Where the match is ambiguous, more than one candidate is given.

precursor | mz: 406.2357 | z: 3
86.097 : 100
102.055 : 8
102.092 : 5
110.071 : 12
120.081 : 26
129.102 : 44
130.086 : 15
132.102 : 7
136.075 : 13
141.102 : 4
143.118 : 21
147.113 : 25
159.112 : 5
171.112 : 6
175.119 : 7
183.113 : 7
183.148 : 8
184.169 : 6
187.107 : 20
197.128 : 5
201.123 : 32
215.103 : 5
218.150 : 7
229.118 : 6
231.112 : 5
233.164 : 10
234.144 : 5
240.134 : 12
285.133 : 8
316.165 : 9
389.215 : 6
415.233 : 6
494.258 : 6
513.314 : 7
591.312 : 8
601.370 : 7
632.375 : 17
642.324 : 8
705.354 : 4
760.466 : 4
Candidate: IDVEKPFAVAK
Confidence: very strong, 99%
Close rivals: none close
Modified residues: none
Molecular formula: C57H93N13O16
Monoisotopic mass: 1215.6863 Da
Intensity explained: 70%
Bond coverage: 6 of 10
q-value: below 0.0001
Observed mass: 1215.685 Da
Residues the ladder does not order: I1-D2, V3-E4, P6-A8
Peak identities:
ion	m/z
immonium L/I	86.097
y1-H2O	129.102
a2	201.123
immonium F	120.081
y1	147.113
AV-CO internal	143.118
DV-CO internal	187.107
y6	632.375
y1-NH3	130.086
PFA internal	316.165
immonium E	102.055
y2	218.150
b2	229.118
FAVA internal	389.215
AV internal	171.112
PFAV internal	415.233
y3^2+	159.112
DV internal	215.103
y7	760.466

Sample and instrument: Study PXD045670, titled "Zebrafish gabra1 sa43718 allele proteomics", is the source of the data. Taxonomy: Danio rerio. Proteins were subjected to digestion with trypsin. MS instrument: Q Exactive.